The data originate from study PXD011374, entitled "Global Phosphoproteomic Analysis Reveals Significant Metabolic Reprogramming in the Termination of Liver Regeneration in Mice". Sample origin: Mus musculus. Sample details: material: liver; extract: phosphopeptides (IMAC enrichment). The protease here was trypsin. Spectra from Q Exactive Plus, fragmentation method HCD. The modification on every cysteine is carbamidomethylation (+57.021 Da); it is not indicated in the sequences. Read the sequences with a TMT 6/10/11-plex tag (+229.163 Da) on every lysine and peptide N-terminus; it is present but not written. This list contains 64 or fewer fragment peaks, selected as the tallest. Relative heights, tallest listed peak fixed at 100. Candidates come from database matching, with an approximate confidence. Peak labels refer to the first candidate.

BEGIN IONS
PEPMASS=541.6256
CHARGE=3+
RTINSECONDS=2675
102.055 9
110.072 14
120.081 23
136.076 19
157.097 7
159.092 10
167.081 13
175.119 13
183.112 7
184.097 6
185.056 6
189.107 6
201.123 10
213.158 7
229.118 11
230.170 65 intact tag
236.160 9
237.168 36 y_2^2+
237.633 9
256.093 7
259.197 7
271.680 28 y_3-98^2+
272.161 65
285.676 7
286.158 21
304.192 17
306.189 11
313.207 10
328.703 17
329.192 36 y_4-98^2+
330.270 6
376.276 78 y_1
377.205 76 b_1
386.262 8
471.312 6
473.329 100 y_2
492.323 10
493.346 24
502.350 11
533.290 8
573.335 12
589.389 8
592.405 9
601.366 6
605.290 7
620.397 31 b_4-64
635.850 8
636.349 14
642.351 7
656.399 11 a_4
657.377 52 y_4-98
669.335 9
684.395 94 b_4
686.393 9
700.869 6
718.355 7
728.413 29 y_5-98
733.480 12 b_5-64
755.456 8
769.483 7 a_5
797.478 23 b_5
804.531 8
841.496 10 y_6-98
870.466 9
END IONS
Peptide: M(ox)PPLIADS(ph)PK (firm)
Mods: oxidation on M1 and phosphorylation on S8 | Explained intensity: 56% | Bonds covered: 5 of 9 | Precursor neutral mass: 1621.855 Da | Order not shown by the fragments: P2-L4, A6-S8